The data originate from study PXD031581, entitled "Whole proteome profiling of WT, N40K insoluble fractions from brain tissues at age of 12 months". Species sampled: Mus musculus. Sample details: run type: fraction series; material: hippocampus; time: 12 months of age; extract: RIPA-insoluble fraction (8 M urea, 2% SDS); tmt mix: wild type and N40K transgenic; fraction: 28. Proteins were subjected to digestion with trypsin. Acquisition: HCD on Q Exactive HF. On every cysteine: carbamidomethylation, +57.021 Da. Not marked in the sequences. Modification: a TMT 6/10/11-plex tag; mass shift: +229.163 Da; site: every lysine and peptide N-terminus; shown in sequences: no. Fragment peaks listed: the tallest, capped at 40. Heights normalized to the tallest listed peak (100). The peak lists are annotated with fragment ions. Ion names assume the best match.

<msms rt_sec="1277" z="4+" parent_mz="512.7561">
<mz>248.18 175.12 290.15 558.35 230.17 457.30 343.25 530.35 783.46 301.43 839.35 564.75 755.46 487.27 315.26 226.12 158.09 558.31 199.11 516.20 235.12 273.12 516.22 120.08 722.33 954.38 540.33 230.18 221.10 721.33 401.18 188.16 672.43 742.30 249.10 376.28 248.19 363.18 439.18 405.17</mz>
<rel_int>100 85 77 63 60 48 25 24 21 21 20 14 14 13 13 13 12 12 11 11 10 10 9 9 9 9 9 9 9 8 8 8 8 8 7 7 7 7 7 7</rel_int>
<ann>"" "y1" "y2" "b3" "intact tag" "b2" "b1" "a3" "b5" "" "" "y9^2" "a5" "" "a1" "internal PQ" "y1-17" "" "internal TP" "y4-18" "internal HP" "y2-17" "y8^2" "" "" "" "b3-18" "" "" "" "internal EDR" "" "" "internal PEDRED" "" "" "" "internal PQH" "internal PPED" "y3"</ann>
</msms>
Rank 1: LNTPQHPPEDREDDR, confident
Chemical formula: C82[13C]4H135N26[15N]O31; Theoretical neutral mass: 2046.9922 Da; Mass error: +1.5 ppm; Explained intensity: 69%; Protein: Junctophilin-1 (Jph1, Q9ET80); Protein positions: 556-570; Organism: Mus musculus; Precursor neutral mass: 2046.995 Da